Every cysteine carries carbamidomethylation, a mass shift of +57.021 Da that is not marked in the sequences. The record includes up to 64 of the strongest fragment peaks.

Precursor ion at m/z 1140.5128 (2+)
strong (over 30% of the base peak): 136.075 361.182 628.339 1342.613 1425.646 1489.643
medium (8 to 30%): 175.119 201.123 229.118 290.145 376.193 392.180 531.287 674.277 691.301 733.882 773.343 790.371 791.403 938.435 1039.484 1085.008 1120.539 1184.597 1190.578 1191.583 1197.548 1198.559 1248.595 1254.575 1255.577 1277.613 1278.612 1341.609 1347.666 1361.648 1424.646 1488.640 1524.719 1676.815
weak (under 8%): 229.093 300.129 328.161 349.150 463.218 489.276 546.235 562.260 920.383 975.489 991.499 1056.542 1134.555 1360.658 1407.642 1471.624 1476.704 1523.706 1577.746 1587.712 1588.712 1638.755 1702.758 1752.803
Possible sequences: {"LSEDEETEVQEQM(ox)NLLNSR": "high"}
Formula: C91H150N26O40S
Theoretical neutral mass: 2279.0223 Da
Mass error: -4.9 ppm
Bonds covered: 10 of 18
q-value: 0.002
Neutral mass: 2279.011 Da
Order not shown by the fragments: L1-S2, E3-E6, Q12-L15, N17-S18
Identified fragments:
mz,ion
175.119,y1
376.193,y3
489.276,y4
991.499,y8
1120.539,y9
1248.595,y10
1347.666,y11
1476.704,y12
1577.746,y13
201.123,b2
1056.542,y9-CH4SO
1184.597,y10-CH4SO

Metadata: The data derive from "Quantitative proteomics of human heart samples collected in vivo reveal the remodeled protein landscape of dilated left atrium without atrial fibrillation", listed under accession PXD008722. The analysed material came from Homo sapiens. Sample details: material: right atrium biopsy; clinical group: mitral valve regurgitation; fraction: 8. Protein cleavage by trypsin. MS2 spectra: HCD, acquired on Q Exactive.